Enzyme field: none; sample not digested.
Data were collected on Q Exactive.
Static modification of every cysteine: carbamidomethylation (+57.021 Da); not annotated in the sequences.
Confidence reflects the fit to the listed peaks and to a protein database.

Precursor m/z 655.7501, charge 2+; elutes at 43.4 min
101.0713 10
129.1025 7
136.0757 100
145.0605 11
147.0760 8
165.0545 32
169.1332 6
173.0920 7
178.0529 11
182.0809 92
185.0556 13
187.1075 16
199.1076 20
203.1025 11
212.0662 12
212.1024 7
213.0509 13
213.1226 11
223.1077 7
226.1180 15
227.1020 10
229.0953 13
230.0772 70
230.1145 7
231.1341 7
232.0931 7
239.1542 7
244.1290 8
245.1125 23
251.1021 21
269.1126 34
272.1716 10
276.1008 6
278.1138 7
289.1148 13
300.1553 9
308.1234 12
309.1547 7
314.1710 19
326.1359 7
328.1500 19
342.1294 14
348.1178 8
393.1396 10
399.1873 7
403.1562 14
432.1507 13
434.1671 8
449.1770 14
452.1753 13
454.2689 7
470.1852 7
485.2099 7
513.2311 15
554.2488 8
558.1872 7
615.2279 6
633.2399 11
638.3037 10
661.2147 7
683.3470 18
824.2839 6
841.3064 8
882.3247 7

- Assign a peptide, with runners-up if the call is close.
  DNYGGGNYGSGSY
Match confidence: 99%

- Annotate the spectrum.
  y1	182.08
y2	269.11
y3	326.14
y5	470.19
y6	633.24
b2	230.08
b3	393.14
b8	841.31
y2-H2O	251.10
y3-H2O	308.12
y5-H2O	452.18
b2-H2O	212.07
b2-NH3	213.05
b4-H2O	432.15
b7-NH3	661.21
b8-NH3	824.28
internal GS	145.06
internal SGS	232.09
internal NY	278.11
internal GSGS	289.11
imm(Y)	136.08

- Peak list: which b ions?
  b2, b3 and b8.

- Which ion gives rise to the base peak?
  m/z 136.0757 is assigned as imm(Y), that is, the immonium ion of tyrosine.

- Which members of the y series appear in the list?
  y1, y2, y3, y5 and y6.

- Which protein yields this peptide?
  Heterogeneous nuclear ribonucleoproteins A2/B1 (Hnrnpa2b1, O88569), residues 288 to 300.